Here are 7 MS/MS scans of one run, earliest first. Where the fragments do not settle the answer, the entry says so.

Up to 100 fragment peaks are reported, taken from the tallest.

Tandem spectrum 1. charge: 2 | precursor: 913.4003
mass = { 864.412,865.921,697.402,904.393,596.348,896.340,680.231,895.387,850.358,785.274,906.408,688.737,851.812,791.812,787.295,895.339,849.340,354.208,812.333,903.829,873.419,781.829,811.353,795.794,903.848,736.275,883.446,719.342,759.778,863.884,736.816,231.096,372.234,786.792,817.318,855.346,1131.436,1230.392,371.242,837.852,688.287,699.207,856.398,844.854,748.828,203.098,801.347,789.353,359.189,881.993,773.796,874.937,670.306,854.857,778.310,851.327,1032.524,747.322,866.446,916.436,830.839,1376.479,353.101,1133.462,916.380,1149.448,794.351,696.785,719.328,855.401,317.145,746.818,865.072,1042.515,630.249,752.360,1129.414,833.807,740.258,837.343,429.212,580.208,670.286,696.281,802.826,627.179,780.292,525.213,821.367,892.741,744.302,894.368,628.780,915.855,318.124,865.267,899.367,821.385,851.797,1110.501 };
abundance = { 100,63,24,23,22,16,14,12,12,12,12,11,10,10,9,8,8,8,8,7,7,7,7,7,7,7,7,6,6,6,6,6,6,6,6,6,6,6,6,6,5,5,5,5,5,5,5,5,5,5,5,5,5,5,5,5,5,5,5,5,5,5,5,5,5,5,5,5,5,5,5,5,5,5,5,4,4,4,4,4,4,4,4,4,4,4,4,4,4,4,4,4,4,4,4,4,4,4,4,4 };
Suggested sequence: KTES(+79.97)GSDQSETPGAPVR
How sure: 0.35
Runners-up: KTESGS(+79.97)DQSETPGAPVR [0.35]; KT(+79.97)ESGSDQSETPGAPVR [0.10]
Source protein: Oxysterol-binding protein-related protein 5 (OSBPL5, Q9H0X9)
Neutral mass: 1824.786 Da
Marked peaks, taking the likeliest candidate: 371.242 = y3 +PVR | 596.348 = y6 +PGA | 697.402 = y7 +T | 849.340 = y16++ | 359.189 = b3 +KTE | 785.274 = b7 | 1129.414 = b10 +QSE | 354.208 = y3-NH3 | 864.412 = p-H3PO4++ | 904.393 = p-H2O++

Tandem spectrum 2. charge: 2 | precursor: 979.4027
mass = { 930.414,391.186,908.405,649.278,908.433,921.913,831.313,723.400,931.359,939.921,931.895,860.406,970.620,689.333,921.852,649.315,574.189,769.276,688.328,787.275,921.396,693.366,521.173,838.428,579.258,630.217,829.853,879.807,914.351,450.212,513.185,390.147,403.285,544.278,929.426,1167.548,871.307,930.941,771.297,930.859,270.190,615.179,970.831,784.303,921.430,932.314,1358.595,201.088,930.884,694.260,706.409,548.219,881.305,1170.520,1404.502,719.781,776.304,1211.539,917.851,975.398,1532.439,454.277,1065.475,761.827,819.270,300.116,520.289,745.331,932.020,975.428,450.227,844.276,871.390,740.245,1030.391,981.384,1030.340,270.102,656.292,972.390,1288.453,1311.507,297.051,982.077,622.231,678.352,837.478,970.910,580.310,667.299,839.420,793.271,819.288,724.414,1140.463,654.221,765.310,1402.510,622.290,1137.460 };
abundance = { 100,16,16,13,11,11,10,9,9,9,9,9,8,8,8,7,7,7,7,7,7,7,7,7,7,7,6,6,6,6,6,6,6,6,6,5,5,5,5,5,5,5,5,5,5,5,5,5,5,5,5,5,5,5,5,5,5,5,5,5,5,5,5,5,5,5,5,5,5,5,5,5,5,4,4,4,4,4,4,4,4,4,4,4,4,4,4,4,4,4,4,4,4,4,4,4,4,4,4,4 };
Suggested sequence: LRPSTS(+79.97)VDEEDEESER
How sure: 0.45
Runners-up: LRPST(+79.97)SVDEEDEESER [0.30]; LRPS(+79.97)TSVDEEDEESER [0.15]
Source protein: Histone-lysine N-methyltransferase SETD1B (SETD1B, Q9UPS6)
Neutral mass: 1956.791 Da
Marked peaks, taking the likeliest candidate: 391.186 = y3 +SER | 649.278 = y5 +EE | 270.190 = b2 +LR | 454.277 = b4 +PS | 1065.475 = b9 | 719.781 = b12++ +EDE | 784.303 = b13++ +E | 787.275 = y13-H2O++ | 914.351 = y15-NH3++ | 723.400 = b7-H3PO4 | 838.428 = b8-H3PO4 | 1211.539 = b11-H3PO4 | 930.414 = p-H3PO4++ | 970.910 = p-NH3++

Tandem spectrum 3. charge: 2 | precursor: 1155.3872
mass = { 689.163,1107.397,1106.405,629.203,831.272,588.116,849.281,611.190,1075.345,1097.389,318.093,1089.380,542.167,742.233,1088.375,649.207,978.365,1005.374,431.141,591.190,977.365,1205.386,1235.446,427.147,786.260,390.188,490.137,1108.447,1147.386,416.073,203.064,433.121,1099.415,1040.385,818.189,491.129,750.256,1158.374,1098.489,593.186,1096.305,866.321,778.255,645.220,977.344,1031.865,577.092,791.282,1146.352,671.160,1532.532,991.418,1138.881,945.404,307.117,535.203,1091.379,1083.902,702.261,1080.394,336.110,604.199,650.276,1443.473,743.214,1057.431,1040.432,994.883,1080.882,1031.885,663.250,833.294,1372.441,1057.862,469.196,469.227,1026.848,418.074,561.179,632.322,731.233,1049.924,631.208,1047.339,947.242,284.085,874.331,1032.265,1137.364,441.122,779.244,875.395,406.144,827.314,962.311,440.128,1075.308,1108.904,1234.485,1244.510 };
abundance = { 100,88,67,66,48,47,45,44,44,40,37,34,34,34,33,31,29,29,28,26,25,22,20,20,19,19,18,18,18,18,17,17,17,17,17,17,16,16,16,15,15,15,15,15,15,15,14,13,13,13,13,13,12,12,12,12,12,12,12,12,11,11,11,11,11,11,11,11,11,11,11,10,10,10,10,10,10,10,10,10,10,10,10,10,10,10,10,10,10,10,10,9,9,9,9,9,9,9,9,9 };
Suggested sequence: EEGEDSMAQEEKEETGDDS(+79.97)D
How sure: 0.99
Modified residues: phosphorylation on S19
Bond coverage: 10 of 19
Source protein: WD repeat-containing protein 55 (WDR55, Q9H6Y2)
Neutral mass: 2308.760 Da
Marked peaks: 416.073 = y3 +DS(+79.97)D | 588.116 = y5 +GD | 689.163 = y6 +T | 947.242 = y8 +EE | 1075.345 = y9 +K | 1532.532 = y13 | 778.255 = b7 | 849.281 = b8 +A | 977.344 = b9 +Q | 1106.405 = b10 +E | 1235.446 = b11 +E | 1005.374 = b18++ | 203.064 = y2-H3PO4 | 318.093 = y3-H3PO4 | 433.121 = y4-H3PO4 | 490.137 = y5-H3PO4 | 591.190 = y6-H3PO4 | 671.160 = y6-H2O | 977.365 = y9-H3PO4 | 1443.473 = y12-H2O | 427.147 = b4-H2O | 542.167 = b5-H2O | 629.203 = b6-H2O | 831.272 = b8-H2O | 1088.375 = b10-H2O | 1089.380 = b10-NH3 | 750.256 = a7 | 431.141 = internal-EGED | 978.365 = y9-H3PO4 isotope

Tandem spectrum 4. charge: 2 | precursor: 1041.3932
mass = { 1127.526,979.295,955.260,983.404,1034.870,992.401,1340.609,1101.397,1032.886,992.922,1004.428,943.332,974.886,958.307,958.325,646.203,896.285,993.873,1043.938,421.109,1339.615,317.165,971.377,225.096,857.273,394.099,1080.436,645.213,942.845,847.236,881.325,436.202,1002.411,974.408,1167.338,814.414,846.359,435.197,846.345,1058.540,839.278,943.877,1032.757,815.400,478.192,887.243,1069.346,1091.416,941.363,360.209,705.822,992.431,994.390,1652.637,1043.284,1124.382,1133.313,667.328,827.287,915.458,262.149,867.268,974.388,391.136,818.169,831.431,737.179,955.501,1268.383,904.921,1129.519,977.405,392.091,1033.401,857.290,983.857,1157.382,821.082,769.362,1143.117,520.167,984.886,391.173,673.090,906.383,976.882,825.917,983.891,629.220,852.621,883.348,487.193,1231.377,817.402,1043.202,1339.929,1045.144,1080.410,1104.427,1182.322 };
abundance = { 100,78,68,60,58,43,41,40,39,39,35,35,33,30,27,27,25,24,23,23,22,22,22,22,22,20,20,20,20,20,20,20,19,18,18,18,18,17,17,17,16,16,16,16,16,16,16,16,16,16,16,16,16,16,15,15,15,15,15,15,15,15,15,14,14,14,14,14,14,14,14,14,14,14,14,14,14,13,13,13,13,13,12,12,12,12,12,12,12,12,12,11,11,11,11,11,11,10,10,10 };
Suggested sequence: SHS(+79.97)PSS(+79.97)PDPDTPSPVGDSR
How sure: 0.45
Runners-up: SHS(+79.97)PS(+79.97)SPDPDTPSPVGDSR [0.25]; S(+79.97)HSPSS(+79.97)PDPDTPSPVGDSR [0.05]
Neutral mass: 2080.772 Da
Marked peaks, taking the likeliest candidate: 262.149 = y2 +SR | 814.414 = y8 | 915.458 = y9 +T | 1127.526 = y11 +PD | 1339.615 = y13 +PD | 225.096 = b2 +SH | 392.091 = b3 +S(+79.97) | 955.260 = b8 | 1167.338 = b10 +PD | 1268.383 = b11 +T | 391.173 = b4-H3PO4 | 645.213 = b6-H3PO4 | 857.290 = b8-H3PO4 | 1069.346 = b10-H3PO4 | 992.401 = p-H3PO4++ | 1032.886 = p-NH3++

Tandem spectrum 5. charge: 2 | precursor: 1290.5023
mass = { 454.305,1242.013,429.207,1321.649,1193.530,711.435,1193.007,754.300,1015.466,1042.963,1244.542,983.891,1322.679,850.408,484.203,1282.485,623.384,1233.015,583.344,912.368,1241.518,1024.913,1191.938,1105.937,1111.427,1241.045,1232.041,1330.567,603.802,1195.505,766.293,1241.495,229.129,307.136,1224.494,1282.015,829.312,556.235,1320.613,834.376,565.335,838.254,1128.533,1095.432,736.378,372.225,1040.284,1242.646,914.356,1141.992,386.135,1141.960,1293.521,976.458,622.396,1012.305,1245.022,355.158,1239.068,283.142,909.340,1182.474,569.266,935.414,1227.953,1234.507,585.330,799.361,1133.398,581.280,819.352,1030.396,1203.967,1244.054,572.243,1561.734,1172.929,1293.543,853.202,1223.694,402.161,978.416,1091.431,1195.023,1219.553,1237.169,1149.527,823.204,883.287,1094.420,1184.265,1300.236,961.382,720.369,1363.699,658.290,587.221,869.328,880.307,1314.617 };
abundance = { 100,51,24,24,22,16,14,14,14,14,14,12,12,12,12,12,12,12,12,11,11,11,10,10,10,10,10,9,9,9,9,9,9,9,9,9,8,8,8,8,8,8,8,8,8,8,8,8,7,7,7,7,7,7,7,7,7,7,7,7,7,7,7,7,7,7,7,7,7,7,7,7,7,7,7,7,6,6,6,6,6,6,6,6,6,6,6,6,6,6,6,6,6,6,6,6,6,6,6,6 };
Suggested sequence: NSVQSGESDS(+79.97)DEEEES(+79.97)KEPPIK
How sure: 0.35
Runners-up: NSVQSGES(+79.97)DS(+79.97)DEEEESKEPPIK [0.30]; NSVQSGES(+79.97)DSDEEEES(+79.97)KEPPIK [0.15]
Source protein: E3 ubiquitin-protein ligase MYCBP2 (MYCBP2, O75592)
Neutral mass: 2578.990 Da
Marked peaks, taking the likeliest candidate: 454.305 = y4 | 583.344 = y5 +E | 711.435 = y6 +K | 429.207 = b4 | 565.335 = y5-H2O | 983.891 = y17-H3PO4++ | 1091.431 = y19-H3PO4++ | 1224.494 = y21-H2O++ | 283.142 = b3-H2O | 556.235 = b6-NH3 | 1241.518 = p-H3PO4++ | 402.161 = internal-QSGE

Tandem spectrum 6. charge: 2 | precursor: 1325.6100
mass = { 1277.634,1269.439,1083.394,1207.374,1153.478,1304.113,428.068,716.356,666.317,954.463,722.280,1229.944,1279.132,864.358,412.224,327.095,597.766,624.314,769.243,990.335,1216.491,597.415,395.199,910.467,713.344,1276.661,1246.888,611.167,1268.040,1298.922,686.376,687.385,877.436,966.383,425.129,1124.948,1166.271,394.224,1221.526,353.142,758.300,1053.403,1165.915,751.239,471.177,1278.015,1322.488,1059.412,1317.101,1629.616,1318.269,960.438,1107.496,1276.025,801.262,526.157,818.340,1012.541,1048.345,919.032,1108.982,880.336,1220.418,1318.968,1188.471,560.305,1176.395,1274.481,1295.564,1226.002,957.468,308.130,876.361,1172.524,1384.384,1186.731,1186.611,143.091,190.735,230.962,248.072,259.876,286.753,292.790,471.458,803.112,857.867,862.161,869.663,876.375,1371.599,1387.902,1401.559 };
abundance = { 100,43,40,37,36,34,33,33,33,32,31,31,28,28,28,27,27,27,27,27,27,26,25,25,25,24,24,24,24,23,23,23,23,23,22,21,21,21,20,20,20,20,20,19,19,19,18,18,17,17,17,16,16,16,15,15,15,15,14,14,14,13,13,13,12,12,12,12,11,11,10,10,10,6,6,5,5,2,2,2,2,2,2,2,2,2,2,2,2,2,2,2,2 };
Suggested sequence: RS(+79.97)SDPVPGPPADTQPSASHPGGQSLK
How sure: 0.30
Runners-up: RSS(+79.97)DPVPGPPADTQPSASHPGGQSLK [0.30]
Neutral mass: 2649.205 Da
Marked peaks, taking the likeliest candidate: 686.376 = y7 | 910.467 = y9 +SH | 526.157 = b4 | 722.280 = b6 +PV | 876.361 = b8 +PG | 1317.101 = p-NH3++

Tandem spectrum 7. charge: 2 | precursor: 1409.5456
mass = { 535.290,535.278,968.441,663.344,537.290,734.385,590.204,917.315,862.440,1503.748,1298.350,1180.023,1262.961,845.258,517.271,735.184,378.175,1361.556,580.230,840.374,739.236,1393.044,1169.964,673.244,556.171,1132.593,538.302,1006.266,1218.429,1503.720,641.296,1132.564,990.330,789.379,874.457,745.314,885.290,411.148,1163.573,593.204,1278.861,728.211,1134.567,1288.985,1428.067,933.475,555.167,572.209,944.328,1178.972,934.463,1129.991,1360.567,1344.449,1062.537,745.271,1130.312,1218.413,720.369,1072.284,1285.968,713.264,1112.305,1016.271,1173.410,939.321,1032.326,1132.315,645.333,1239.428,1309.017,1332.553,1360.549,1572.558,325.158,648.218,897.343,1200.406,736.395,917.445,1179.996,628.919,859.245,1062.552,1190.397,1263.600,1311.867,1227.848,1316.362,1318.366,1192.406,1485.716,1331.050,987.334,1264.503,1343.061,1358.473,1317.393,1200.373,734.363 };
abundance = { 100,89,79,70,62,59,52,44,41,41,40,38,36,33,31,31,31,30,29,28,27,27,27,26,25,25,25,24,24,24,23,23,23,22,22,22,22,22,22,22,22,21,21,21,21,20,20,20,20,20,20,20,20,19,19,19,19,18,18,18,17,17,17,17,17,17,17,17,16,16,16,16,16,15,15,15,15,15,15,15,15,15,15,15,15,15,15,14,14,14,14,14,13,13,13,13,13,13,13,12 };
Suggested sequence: S(+79.97)GDSDQTDEDGEPGSEAQAQAQPFGSK
How sure: 0.50
Runners-up: SGDSDQT(+79.97)DEDGEPGSEAQAQAQPFGSK [0.30]
Source protein: Melanophilin (MLPH, Q9BV36)
Neutral mass: 2817.077 Da
Marked peaks, taking the likeliest candidate: 535.290 = y5 | 663.344 = y6 +Q | 734.385 = y7 +A | 862.440 = y8 +Q | 933.475 = y9 +A | 1132.564 = y11 +AQ | 1130.312 = b10 | 1316.362 = b12 +GE | 517.271 = y5-H2O | 645.333 = y6-H2O | 1485.716 = y15-NH3 | 1129.991 = y22-H2O++ | 673.244 = b7-H3PO4 | 917.315 = b9-H3PO4 | 1032.326 = b10-H3PO4 | 1112.305 = b10-H2O | 1218.413 = b12-H3PO4 | 1298.350 = b12-H2O | 1360.567 = p-H3PO4++

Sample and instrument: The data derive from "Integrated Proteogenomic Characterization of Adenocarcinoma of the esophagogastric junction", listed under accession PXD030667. Derived from Homo sapiens. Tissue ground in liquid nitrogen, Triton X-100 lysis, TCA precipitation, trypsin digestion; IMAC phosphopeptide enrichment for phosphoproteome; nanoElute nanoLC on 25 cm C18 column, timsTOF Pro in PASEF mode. The proteins had been digested by trypsin.